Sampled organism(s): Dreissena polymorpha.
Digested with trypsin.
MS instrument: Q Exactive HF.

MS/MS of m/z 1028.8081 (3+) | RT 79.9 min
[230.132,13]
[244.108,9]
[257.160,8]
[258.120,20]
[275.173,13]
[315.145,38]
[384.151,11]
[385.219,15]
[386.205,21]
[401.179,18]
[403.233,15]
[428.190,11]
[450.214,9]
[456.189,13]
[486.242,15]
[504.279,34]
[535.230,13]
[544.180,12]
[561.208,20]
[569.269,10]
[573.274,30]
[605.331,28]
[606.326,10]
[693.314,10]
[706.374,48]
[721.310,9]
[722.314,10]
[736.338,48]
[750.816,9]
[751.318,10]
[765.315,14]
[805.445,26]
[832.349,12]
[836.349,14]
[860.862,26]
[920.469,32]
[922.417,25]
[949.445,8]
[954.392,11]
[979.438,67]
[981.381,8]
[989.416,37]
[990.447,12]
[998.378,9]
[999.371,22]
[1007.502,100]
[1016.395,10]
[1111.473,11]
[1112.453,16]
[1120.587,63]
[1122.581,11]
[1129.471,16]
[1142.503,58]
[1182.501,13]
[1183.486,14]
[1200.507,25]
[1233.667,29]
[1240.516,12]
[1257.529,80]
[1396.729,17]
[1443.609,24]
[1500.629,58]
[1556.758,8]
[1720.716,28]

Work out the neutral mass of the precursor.
3083.402 Da, i.e. (m/z − 1.00728) × 3.

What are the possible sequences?
1. QNTGC(+57.02)PDGWLAGPSSC(+57.02)YLLSDVTTTQQK (prob. 99%)

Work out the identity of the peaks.
int GW (244.108) | y2-H2O (257.160) | y2 (275.173) | b4-NH3 (384.151) | y3-H2O (385.219) | y3-NH3 (386.205) | b4 (401.179) | y3 (403.233) | int PDGW (456.189) | y4 (504.279) | b5-NH3 (544.180) | b5 (561.208) | int PDGWL (569.269) | y5 (605.331) | y6 (706.374) | y7 (805.445) | y8 (920.469) | b9-H2O (998.378) | b9-NH3 (999.371) | y9 (1007.502) | b9 (1016.395) | b10-H2O (1111.473) | b10-NH3 (1112.453) | y10 (1120.587) | b10 (1129.471) | b11-H2O (1182.501) | b11-NH3 (1183.486) | b11 (1200.507) | y11 (1233.667) | b12-NH3 (1240.516) | b12 (1257.529) | y12 (1396.729) | y13 (1556.758)

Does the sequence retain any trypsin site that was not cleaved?
None were missed.